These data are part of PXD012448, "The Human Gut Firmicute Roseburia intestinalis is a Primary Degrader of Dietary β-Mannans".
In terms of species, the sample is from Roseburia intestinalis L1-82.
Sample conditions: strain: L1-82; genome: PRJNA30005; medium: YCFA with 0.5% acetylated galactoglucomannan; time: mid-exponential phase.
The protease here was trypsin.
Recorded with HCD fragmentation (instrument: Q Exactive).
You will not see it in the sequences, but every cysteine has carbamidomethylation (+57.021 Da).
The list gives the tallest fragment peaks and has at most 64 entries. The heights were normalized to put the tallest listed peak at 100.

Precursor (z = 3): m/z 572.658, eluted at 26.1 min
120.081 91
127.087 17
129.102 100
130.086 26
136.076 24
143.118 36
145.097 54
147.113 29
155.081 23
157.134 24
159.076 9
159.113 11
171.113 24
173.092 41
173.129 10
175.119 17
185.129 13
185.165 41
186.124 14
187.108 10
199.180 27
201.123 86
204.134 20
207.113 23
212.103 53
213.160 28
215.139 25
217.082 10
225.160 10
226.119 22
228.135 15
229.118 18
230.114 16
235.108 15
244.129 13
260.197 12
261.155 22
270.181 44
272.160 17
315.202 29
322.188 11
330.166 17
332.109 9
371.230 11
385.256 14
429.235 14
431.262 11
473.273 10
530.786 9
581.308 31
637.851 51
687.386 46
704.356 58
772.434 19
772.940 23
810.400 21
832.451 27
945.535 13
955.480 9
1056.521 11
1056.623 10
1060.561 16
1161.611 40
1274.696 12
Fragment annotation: y1 +K 147.11, y2 +N 261.16, y4 +GL 431.26, y7 +GSE 704.36, y8 +K 832.45, y9 +L 945.54, y9++ 473.27, y10 +D 1060.56, y10++ 530.79, y11 +T 1161.61, y11++ 581.31, y12 +I 1274.70, y12++ 637.85, y13++ +V 687.39, y15++ +GI 772.43, b2 +AT 173.09, b3 +G 230.11, y1-H2O 129.10, y1-NH3 130.09, y2-NH3 244.13, b2-H2O 155.08, b3-H2O 212.10, a2 145.10, GIV internal 270.18, TGI internal 272.16, ITD internal 330.17, TGIV internal 371.23, VITD internal 429.24, y15++ M+1 772.94
Assignment: ATGIVITDLKGSEGLNK
Assignment confidence: 99%
Other possibilities: nothing close
Monoisotopic mass: 1714.9465 Da; Bond coverage: 12 of 16; Protein: Peptidase C-terminal archaeal/bacterial domain-containing protein (RIL182_02552, C7GHX0); Location: 334-350; Order taken from the database: A1-T2, G11-E13, G14-L15